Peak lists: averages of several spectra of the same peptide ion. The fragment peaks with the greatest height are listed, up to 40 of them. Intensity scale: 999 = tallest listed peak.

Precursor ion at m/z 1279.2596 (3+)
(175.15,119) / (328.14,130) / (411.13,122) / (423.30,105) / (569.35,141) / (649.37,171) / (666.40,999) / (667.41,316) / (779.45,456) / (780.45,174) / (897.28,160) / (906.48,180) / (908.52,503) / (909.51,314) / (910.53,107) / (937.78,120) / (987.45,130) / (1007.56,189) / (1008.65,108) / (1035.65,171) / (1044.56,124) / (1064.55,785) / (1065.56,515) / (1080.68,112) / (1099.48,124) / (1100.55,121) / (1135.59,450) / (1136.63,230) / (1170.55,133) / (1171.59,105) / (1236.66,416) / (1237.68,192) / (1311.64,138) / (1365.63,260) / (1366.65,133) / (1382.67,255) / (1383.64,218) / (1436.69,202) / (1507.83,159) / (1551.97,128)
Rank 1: LVGPDGTEHEFEAPDDTYILEAAETAGVELPFSC[Carbamidomethyl]R
Match confidence: 99%
Mods: carbamidomethylation on C34
Formula: C168H251N41O60S
Monoisotopic mass: 3834.7571 Da
Share of listed intensity explained: 83%
Cleavages seen: 16 of 34
Fragment ions: y1 175.15, y4 569.35, y5 666.40, y6 779.45, y7 908.52, y8 1007.56, y9 1064.55, y10 1135.59, y11 1236.66, y12 1365.63, y13 1436.69, y14 1507.83, b9 906.48, b12 1311.64, b13 1382.67, b18(2+) 987.45, y5-NH3 649.37, y21-NH3(2+) or y21-H2O(2+) 1170.55, y5 isotope 667.41, y6 isotope 780.45, y7 isotope 909.51, y8 isotope 1008.65, y9 isotope 1065.56, y10 isotope 1136.63, y11 isotope 1237.68, y12 isotope 1366.65, b13 isotope 1383.64

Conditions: Taxonomy: Zea mays. Spectra were acquired by HCD fragmentation. Fragments were measured at unit resolution, so match them within 0.5 m/z.